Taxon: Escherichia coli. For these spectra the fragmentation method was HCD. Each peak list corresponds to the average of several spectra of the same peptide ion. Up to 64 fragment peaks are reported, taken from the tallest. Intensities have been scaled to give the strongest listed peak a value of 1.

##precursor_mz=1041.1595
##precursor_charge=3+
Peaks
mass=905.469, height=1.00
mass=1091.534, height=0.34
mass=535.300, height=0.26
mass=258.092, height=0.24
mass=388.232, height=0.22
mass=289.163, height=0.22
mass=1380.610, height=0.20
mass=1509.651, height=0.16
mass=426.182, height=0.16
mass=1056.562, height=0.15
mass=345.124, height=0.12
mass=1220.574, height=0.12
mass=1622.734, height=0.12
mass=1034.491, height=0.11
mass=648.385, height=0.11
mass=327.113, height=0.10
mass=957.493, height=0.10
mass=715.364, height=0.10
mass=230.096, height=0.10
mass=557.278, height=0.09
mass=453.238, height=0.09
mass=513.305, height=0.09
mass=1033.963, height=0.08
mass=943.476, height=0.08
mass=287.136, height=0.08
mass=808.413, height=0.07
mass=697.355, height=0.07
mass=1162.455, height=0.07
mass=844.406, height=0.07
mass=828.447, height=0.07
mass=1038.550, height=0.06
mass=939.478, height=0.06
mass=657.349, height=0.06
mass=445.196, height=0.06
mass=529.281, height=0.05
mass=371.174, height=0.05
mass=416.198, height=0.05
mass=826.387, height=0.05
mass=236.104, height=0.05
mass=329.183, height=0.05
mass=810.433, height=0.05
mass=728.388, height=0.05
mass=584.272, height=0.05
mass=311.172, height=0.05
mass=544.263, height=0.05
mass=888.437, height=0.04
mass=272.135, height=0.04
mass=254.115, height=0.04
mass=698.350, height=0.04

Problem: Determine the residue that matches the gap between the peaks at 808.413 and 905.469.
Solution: The observed gap, 97.056, agrees with the residue mass of proline (P), 97.053.

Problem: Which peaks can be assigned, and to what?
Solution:
m/z 289.163: y2+ +NR
m/z 388.232: y3+ +V
m/z 535.300: y4+ +F
m/z 648.385: y5+ +L
m/z 808.413: y6+ +C[Carbamidomethyl]
m/z 905.469: y7+ +P
m/z 453.238: y7++
m/z 1091.534: y9+ +GE
m/z 1220.574: y10+ +E
m/z 1380.610: y11+ +C[Carbamidomethyl]
m/z 1509.651: y12+ +E
m/z 1622.734: y13+ +L
m/z 329.183: b3+ +LSQ
m/z 513.305: b5+ +AL
m/z 715.364: b7+ +SD
m/z 828.447: b8+ +I
m/z 957.493: b9+ +E
m/z 1056.562: b10+ +V
m/z 272.135: y2-NH3+
m/z 888.437: y7-NH3+
m/z 311.172: b3-H2O+
m/z 697.355: b7-H2O+
m/z 810.433: b8-H2O+
m/z 939.478: b9-H2O+
m/z 1038.550: b10-H2O+
m/z 230.096: int PC[Carbamidomethyl]-CO
m/z 258.092: int PC[Carbamidomethyl]
m/z 287.136: int SQA
m/z 327.113: int PC[Carbamidomethyl]S-H2O
m/z 345.124: int PC[Carbamidomethyl]S
m/z 371.174: int PC[Carbamidomethyl]L
m/z 445.196: int SDIE
m/z 557.278: int PC[Carbamidomethyl]SVL
m/z 698.350: b7-H2O+ M+1

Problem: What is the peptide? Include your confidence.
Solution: LSQALSDIEVPC[Carbamidomethyl]SVLEC[Carbamidomethyl]EGEPC[Carbamidomethyl]LFVNR, firm

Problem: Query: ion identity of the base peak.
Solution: The annotation at m/z 905.469 is y7+, which stands for the last 7 residues (PCLFVNR), charge 1+.